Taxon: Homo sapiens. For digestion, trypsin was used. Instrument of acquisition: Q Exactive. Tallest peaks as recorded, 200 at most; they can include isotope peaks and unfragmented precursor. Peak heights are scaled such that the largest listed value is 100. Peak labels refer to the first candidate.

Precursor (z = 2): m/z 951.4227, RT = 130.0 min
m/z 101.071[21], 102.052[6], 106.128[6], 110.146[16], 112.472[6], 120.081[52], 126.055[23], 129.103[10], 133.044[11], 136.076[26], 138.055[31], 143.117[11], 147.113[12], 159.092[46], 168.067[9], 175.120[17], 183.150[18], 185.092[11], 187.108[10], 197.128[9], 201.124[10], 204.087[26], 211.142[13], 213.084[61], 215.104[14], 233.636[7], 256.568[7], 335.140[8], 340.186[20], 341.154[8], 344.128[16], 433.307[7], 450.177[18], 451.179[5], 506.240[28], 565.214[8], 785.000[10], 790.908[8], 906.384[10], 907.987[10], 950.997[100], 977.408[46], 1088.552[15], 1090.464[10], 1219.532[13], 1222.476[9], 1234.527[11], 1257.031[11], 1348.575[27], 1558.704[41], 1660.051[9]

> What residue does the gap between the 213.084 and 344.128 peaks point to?
Observed 131.044, residue mass 131.040, matched to methionine (M).

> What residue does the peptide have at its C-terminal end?
The residue is arginine (R).

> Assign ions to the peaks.
- y1 +R, 175.12
- y3 +C[+57.0215]D, 450.18
- y4 +D, 565.21
- y8, 977.41
- y10 +EL, 1219.53
- y11 +E, 1348.58
- y13 +PL, 1558.70
- b2 +PD, 213.08
- b3 +M, 344.13
- a2, 185.09
- int. PLE, 340.19
- immonium Q, 101.07
- immonium C(cam), 133.04
- y3 13C, 451.18

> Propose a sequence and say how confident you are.
PDMPLEELGQQVDC[+57.0215]DR (firm)

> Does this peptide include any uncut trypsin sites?
No site was missed.

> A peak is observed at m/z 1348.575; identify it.
Ion y11 is the peak at m/z 1348.575: the last 11 residues (EELGQQVDCDR), charge 1+.

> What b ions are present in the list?
b2 and b3.